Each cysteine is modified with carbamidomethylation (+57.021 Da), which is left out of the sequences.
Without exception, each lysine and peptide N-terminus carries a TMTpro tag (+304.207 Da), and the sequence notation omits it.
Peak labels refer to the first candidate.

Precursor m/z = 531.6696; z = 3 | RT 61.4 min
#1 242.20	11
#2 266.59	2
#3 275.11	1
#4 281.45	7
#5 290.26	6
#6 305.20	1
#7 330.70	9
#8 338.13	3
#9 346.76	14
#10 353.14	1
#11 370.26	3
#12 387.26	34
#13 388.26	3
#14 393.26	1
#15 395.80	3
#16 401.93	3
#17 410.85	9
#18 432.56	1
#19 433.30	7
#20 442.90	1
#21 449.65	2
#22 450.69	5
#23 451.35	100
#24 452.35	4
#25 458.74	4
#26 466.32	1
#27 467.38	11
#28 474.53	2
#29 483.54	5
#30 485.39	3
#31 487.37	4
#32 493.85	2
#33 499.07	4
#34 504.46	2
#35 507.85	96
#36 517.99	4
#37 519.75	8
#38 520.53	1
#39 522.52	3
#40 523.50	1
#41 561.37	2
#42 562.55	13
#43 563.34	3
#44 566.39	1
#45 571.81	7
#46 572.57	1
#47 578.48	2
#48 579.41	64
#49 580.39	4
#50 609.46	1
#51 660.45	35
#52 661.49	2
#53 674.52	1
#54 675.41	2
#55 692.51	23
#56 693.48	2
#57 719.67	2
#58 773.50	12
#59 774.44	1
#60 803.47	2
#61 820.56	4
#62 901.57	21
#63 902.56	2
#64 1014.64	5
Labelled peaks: 290.26 (y2++), 330.70 (b3++), 346.76 (y3++), 387.26 (b4++), 410.85 (y4++), 451.35 (y1), 452.35 (y1 isotope), 467.38 (y5++), 507.85 (b6++), 561.37 (y2-H2O), 579.41 (y2), 580.39 (y2 isotope), 660.45 (b3), 661.49 (b3 isotope), 692.51 (y3), 693.48 (y3 isotope), 773.50 (b4), 774.44 (b4 isotope), 820.56 (y4), 901.57 (b5), 902.56 (b5 isotope), 1014.64 (b6)
Possible sequences: {"QVQLQLQK": "99%"}
PTMs: only the fixed ones
Calculated monoisotopic mass: 1591.9907 Da
Cleavages seen: 5 of 7
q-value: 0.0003
Protein: Cip1-interacting zinc finger protein (CIZ1, Q9ULV3)
Protein positions: 418-425
Neutral mass: 1591.987 Da
Order not shown by the fragments: Q1-Q3

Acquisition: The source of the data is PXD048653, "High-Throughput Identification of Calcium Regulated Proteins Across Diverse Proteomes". Biological source: Homo sapiens. Sample details: strain: HEK293T; material: cell lysate, soluble fraction after heating; treatment: thermal gradient 42-62 °C (PISA); fraction: 2. Digestion was done with trypsin. Spectra from Orbitrap Eclipse, fragmentation method CID. Fragment tolerance: 0.5 m/z.